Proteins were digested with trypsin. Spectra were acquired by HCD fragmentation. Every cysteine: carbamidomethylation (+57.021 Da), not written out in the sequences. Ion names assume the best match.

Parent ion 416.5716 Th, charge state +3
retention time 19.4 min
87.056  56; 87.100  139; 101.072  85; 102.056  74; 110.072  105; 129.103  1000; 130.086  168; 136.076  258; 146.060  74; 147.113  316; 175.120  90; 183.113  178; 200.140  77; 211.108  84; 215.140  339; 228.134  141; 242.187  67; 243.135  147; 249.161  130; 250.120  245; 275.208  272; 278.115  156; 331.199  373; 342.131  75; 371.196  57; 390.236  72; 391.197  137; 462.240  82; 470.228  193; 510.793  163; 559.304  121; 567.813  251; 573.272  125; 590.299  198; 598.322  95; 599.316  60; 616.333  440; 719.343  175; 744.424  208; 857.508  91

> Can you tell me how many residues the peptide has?
Number of residues: 10.

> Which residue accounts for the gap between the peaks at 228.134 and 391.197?
For a gap of 163.063, the match is tyrosine (Y), with residue mass 163.063.

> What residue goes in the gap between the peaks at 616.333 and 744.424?
The separation is 128.091, consistent with lysine (K) at residue mass 128.095.

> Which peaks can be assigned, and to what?
147.113 y_1, 275.208 y_2, 390.236 y_3, 616.333 y_5, 744.424 y_6, 857.508 y_7, 510.793 y_8++, 567.813 y_9++, 228.134 b_2, 391.197 b_3, 129.103 y_1-H2O, 130.086 y_1-NH3, 598.322 y_5-H2O, 559.304 y_9-NH3++, 211.108 b_2-NH3, 200.140 a_2, 242.187 IK internal, 250.120 NY-CO internal, 278.115 NY internal, 342.131 PED internal, 470.228 KPED internal, 87.056 immonium N, 102.056 immonium E, 136.076 immonium Y

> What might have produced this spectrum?
INYIKPEDKK [99%]